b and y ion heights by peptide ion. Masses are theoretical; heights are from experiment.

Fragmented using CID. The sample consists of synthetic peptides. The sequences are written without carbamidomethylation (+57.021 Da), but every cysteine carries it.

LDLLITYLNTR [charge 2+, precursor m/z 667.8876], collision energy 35
MZ 767.40 INT 100 "y6";
MZ 880.49 INT 84 "y7";
MZ 568.37 INT 43 "b5";
MZ 455.29 INT 34 "b4";
MZ 503.29 INT 29 "y4";
MZ 342.20 INT 26 "b3";
MZ 390.21 INT 25 "y3";
MZ 993.57 INT 15 "y8";
MZ 832.48 INT 14 "b7";
MZ 945.57 INT 14 "b8";
MZ 553.83 INT 10 "y9++";
MZ 1059.61 INT 8 "b9";
MZ 611.35 INT 7 "y10++";
MZ 276.17 INT 5 "y2";
MZ 497.29 INT 4 "y8++";
MZ 1106.66 INT 4 "y9";
MZ 229.12 INT 3 "b2";
MZ 440.75 INT 2 "y7++";
MZ 1160.66 INT 2 "b10"

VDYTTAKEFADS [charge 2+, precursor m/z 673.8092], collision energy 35
MZ 621.29 INT 100 "b11++";
MZ 568.22 INT 27 "y5";
MZ 1126.54 INT 27 "b10";
MZ 767.36 INT 19 "y7";
MZ 868.40 INT 18 "y8";
MZ 1055.50 INT 15 "b9";
MZ 696.32 INT 14 "y6";
MZ 969.45 INT 11 "y9";
MZ 651.30 INT 8 "b6";
MZ 221.08 INT 7 "y2";
MZ 563.77 INT 7 "b10++";
MZ 479.21 INT 6 "b4";
MZ 908.44 INT 6 "b8";
MZ 1132.52 INT 6 "y10";
MZ 566.76 INT 5 "y10++";
MZ 292.11 INT 3 "y3";
MZ 378.17 INT 3 "b3";
MZ 439.18 INT 3 "y4";
MZ 454.72 INT 3 "b8++";
MZ 528.26 INT 3 "b9++";
MZ 580.26 INT 3 "b5";
MZ 779.39 INT 3 "b7";
MZ 384.18 INT 2 "y7++";
MZ 434.71 INT 2 "y8++";
MZ 1241.57 INT 2 "b11";
MZ 215.10 INT 1 "b2";
MZ 624.27 INT 1 "y11++"

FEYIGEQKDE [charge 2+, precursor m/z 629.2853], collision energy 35
MZ 705.30 INT 100 "y6";
MZ 610.29 INT 76 "b5";
MZ 440.18 INT 62 "b3";
MZ 981.45 INT 60 "y8";
MZ 277.12 INT 45 "b2";
MZ 555.75 INT 43 "y9++";
MZ 818.39 INT 40 "y7";
MZ 519.24 INT 38 "y4";
MZ 498.25 INT 31 "b8++";
MZ 553.27 INT 28 "b4";
MZ 1110.49 INT 17 "y9";
MZ 867.39 INT 14 "b7";
MZ 995.48 INT 12 "b8";
MZ 391.18 INT 10 "y3";
MZ 739.33 INT 10 "b6";
MZ 648.28 INT 9 "y5";
MZ 263.09 INT 7 "y2";
MZ 491.23 INT 7 "y8++";
MZ 353.16 INT 3 "y6++";
MZ 409.70 INT 3 "y7++"

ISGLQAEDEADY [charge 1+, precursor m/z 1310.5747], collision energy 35
MZ 1129.50 INT 100 "b11";
MZ 1014.47 INT 46 "b10";
MZ 943.44 INT 29 "b9";
MZ 814.39 INT 27 "b8";
MZ 812.29 INT 16 "y7";
MZ 699.37 INT 15 "b7";
MZ 940.35 INT 12 "y8";
MZ 1110.46 INT 10 "y10";
MZ 570.32 INT 6 "b6";
MZ 499.29 INT 5 "b5";
MZ 741.26 INT 4 "y6";
MZ 1053.44 INT 4 "y9";
MZ 1197.49 INT 3 "y11"

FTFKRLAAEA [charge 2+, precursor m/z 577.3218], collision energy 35
MZ 532.80 INT 100 "b9++";
MZ 453.26 INT 64 "y8++";
MZ 503.79 INT 58 "y9++";
MZ 630.36 INT 43 "y6";
MZ 905.52 INT 43 "y8";
MZ 468.28 INT 36 "b8++";
MZ 524.29 INT 33 "b4";
MZ 758.45 INT 33 "y7";
MZ 864.51 INT 27 "b7";
MZ 432.76 INT 25 "b7++";
MZ 935.55 INT 21 "b8";
MZ 474.26 INT 20 "y5";
MZ 249.12 INT 15 "b2";
MZ 680.39 INT 13 "b5";
MZ 793.47 INT 12 "b6";
MZ 397.24 INT 10 "b6++";
MZ 290.13 INT 7 "y3";
MZ 340.70 INT 7 "b5++";
MZ 396.19 INT 7 "b3";
MZ 219.10 INT 6 "y2";
MZ 361.17 INT 6 "y4";
MZ 379.73 INT 6 "y7++";
MZ 1006.57 INT 6 "y9";
MZ 315.68 INT 5 "y6++";
MZ 1064.59 INT 3 "b9"

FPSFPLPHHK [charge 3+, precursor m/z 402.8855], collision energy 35
MZ 530.29 INT 100 "y9++";
MZ 481.76 INT 87 "y8++";
MZ 530.77 INT 80 "b9++";
MZ 518.28 INT 61 "y4";
MZ 364.71 INT 33 "y6++";
MZ 245.13 INT 30 "b2";
MZ 576.28 INT 29 "b5";
MZ 259.65 INT 20 "y4++";
MZ 479.23 INT 20 "b4";
MZ 728.42 INT 10 "y6";
MZ 332.16 INT 9 "b3";
MZ 438.25 INT 9 "y7++";
MZ 689.37 INT 9 "b6";
MZ 462.24 INT 7 "b8++";
MZ 421.23 INT 6 "y3";
MZ 211.12 INT 4 "y3++";
MZ 284.17 INT 4 "y2";
MZ 316.19 INT 1 "y5++";
MZ 923.48 INT 1 "b8"

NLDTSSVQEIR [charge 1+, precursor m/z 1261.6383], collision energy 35
MZ 919.48 INT 100 "y8";
MZ 1034.51 INT 10 "y9";
MZ 818.44 INT 3 "y7";
MZ 974.44 INT 2 "b9";
MZ 731.40 INT 1 "y6"

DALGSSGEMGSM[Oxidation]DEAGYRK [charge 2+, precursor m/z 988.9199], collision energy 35
MZ 931.41 INT 100 "y18++";
MZ 723.38 INT 62 "y6";
MZ 895.89 INT 38 "y17++";
MZ 839.35 INT 33 "y16++";
MZ 594.34 INT 24 "y5";
MZ 1260.53 INT 24 "y11";
MZ 1254.46 INT 19 "b13";
MZ 523.30 INT 14 "y4";
MZ 810.84 INT 14 "y15++";
MZ 1129.49 INT 14 "y10";
MZ 1446.60 INT 14 "y13";
MZ 466.28 INT 10 "y3";
MZ 717.30 INT 10 "b8";
MZ 767.32 INT 10 "y14++";
MZ 838.41 INT 10 "y7";
MZ 1383.50 INT 10 "b14";
MZ 1533.63 INT 10 "y14";
MZ 1677.68 INT 5 "y16"